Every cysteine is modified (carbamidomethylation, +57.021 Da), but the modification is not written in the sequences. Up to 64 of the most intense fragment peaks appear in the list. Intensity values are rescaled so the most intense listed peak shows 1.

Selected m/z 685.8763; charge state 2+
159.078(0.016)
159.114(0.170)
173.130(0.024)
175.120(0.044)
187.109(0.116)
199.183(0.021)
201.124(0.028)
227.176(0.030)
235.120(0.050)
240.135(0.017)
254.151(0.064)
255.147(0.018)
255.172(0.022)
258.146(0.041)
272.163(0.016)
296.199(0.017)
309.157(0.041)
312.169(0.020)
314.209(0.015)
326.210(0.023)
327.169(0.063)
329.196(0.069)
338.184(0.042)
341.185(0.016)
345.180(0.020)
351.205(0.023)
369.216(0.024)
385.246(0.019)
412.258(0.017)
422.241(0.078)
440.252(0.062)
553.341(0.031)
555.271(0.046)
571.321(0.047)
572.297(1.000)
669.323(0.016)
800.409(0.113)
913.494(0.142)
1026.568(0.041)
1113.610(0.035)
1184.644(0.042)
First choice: SVASLLLDPHYR (prob. 0.99)
PTMs: none; Chemical formula: C62H99N17O18; Calculated monoisotopic mass: 1369.7354 Da; Bonds covered: 8 of 11; Protein match: Phosphatidylinositol-3-phosphate phosphatase MTMR7 (MTMR7, Q9Y216); Protein positions: 350-361; Measured neutral mass: 1369.738 Da
Ion assignments:
y1 +R 175.120
y2 +Y 338.184
y4 +PH 572.297
y6 +LD 800.409
y7 +L 913.494
y9 +SL 1113.610
y10 +A 1184.644
b2 +SV 187.109
b3 +A 258.146
b4 +S 345.180
y4-NH3 555.271
b3-H2O 240.135
b4-H2O 327.169
b5-H2O 440.252
b6-H2O 553.341
a2 159.114
internal-AS 159.078
internal-SL-CO 173.130
internal-LL-CO 199.183
internal-SL 201.124
internal-LL 227.176
internal-PH 235.120
internal-ASL-H2O 254.151
internal-ASL 272.163
internal-SLL-H2O 296.199
internal-SLL 314.209
internal-ASLL 385.246

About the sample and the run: The sample under study is from Homo sapiens. Acquired with HCD fragmentation.